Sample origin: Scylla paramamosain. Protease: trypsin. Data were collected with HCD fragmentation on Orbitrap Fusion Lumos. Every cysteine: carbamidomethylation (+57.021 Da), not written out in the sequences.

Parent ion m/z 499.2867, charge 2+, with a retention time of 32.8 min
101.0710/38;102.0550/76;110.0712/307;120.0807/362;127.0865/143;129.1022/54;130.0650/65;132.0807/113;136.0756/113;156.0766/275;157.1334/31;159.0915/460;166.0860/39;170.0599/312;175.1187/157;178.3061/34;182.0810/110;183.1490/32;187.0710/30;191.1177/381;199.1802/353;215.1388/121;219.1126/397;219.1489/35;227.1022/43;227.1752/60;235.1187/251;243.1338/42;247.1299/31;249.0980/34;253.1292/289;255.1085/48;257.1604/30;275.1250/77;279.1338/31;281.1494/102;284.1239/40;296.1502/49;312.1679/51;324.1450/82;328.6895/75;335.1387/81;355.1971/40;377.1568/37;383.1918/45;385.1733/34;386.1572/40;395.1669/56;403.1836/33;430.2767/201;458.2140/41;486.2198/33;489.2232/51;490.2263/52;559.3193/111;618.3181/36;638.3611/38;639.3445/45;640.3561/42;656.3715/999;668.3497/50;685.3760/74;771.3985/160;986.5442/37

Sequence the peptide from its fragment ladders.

The neutral mass is 996.559 Da for the 2+ precursor at m/z 499.2867.

y-ion series, C-terminus onward, starting at 19.018 (water plus a proton):
y1 175.1187: +156.1009 = R
y? 430.2767: +255.1580 = possibly R + V
y? 559.3193: +129.0426 = E
y? 656.3715: +97.0522 = P
y? 771.3985: +115.0270 = D
How far from the last y ion to MH+? 226.17 = maybe L/I + L/I

These steps get as far as <226.17>DPE<255.1580>R, leaving the gaps open.

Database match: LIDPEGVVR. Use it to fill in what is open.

Gap 226.17 -> LI (226.168)
Gap 255.1580 -> GVV (255.158)
The peptide's calculated mass is 996.560 Da.

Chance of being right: 0.99
Ions assigned: 102.0550: Imm-E | 175.1187: y1 | 199.1802: a2 | 227.1752: b2 | 257.1604: y2-NH3 | 284.1239: PEG internal | 328.6895: y6^2 | 383.1918: PEGV internal | 430.2767: y4 | 559.3193: y5 | 638.3611: y6-H2O | 639.3445: y6-NH3 | 656.3715: y6 | 771.3985: y7